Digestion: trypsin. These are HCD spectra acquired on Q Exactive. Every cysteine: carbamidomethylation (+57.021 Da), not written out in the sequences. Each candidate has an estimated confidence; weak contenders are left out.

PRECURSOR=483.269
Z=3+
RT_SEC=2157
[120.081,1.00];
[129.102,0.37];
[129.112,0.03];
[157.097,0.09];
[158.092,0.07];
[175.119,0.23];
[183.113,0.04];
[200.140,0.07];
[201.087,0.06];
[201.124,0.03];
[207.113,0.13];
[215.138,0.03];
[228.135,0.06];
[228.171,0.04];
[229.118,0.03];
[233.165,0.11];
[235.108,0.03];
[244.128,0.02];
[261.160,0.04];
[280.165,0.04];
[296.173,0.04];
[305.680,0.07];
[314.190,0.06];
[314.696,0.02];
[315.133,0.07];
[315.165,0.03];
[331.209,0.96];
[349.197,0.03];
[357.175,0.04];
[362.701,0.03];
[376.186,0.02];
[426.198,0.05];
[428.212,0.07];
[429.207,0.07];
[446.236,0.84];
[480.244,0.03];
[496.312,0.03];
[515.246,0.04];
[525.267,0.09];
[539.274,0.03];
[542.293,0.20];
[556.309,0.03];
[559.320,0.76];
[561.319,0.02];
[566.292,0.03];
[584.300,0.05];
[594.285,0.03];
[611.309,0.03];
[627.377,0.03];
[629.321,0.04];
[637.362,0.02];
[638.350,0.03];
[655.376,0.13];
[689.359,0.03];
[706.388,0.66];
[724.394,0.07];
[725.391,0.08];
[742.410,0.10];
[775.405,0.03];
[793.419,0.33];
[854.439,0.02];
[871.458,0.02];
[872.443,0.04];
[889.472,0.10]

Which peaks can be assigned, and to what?
  175.119 y1
  331.209 y3
  446.236 y4
  559.320 y5
  280.165 y5(2+)
  706.388 y6
  793.419 y7
  228.171 b2
  542.293 b5
  655.376 b6
  742.410 b7
  889.472 b8
  158.092 y1-NH3
  429.207 y4-NH3
  689.359 y6-NH3
  775.405 y7-H2O
  566.292 y10-H2O(2+)
  525.267 b5-NH3
  637.362 b6-H2O
  638.350 b6-NH3
  724.394 b7-H2O
  362.701 b7-H2O(2+)
  129.102 int. GV-CO
  157.097 int. GV
  183.113 int. LS-H2O
  200.140 int. KA
  201.087 int. AE
  201.124 int. LS
  207.113 int. SF-CO
  228.135 int. NL
  229.118 int. LD
  233.165 int. FL-CO
  235.108 int. SF
  261.160 int. FL
  315.165 int. NLS
  357.175 int. ENL
  376.186 int. FLD
  428.212 int. AENL
  120.081 Imm-F
  129.112 Imm-R

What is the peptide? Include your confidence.
VKAENLSFLDGVR (prob. 95%)

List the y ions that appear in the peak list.
y1, y3, y4, y5, y6 and y7.

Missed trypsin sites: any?
missed=1; after K2.